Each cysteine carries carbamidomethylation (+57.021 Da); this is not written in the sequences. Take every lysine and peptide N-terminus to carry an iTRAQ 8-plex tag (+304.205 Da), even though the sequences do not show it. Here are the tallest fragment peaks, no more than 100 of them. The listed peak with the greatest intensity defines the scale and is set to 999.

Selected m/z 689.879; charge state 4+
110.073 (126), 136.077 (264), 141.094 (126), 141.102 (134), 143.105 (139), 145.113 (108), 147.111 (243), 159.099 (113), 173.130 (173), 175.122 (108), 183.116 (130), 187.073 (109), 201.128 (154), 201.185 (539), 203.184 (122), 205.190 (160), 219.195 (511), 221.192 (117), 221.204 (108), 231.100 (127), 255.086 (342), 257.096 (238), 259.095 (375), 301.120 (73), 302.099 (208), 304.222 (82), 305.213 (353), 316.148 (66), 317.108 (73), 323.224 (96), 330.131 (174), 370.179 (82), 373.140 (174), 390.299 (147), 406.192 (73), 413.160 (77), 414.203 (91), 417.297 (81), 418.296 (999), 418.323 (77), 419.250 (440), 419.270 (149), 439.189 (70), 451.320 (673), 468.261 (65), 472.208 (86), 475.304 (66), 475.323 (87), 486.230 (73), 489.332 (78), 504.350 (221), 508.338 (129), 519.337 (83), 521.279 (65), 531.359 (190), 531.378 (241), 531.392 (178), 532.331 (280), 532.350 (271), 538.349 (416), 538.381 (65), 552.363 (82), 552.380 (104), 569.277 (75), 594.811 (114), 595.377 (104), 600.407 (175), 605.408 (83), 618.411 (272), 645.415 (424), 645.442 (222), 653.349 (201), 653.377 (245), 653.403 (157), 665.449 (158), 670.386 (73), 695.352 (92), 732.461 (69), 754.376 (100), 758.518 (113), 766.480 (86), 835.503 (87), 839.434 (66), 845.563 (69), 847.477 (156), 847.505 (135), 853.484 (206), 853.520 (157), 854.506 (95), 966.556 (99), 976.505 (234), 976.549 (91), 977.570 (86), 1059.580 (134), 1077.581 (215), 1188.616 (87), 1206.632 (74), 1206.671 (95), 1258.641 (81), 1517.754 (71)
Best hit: LLSNDETEVDDAALISIDSK
Probability: 99%
Runners-up: none
PTMs: only the fixed ones; Matched intensity: 30%; Cleavages seen: 11 of 19; Observed mass: 2755.487 Da
Ions assigned: y1 at 451.320, y2 at 538.349, y3 at 653.377, y5 at 853.484, b1 at 418.296, b2 at 531.378, b3 at 618.411, b4 at 732.461, b5 at 847.477, b7 at 1077.581, b8 at 1206.632, b3-H2O at 600.407, b7-H2O at 1059.580, b8-H2O at 1188.616, b11-H2O at 1517.754, a1 at 390.299, internal DDA at 302.099, internal SID at 316.148, internal SND at 317.108, internal VDD at 330.131, whole tag at 305.213

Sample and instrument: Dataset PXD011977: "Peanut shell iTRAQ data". Material from Arachis hypogaea was analysed. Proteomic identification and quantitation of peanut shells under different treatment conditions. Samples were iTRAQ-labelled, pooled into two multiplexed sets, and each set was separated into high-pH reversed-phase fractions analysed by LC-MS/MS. Experimental condition: run type: fraction series; material: shell; extract: high-pH reversed-phase peptide fraction; itraq channels: mixed treatment conditions. The sample was digested using trypsin. For these measurements the instrument was TripleTOF 5600.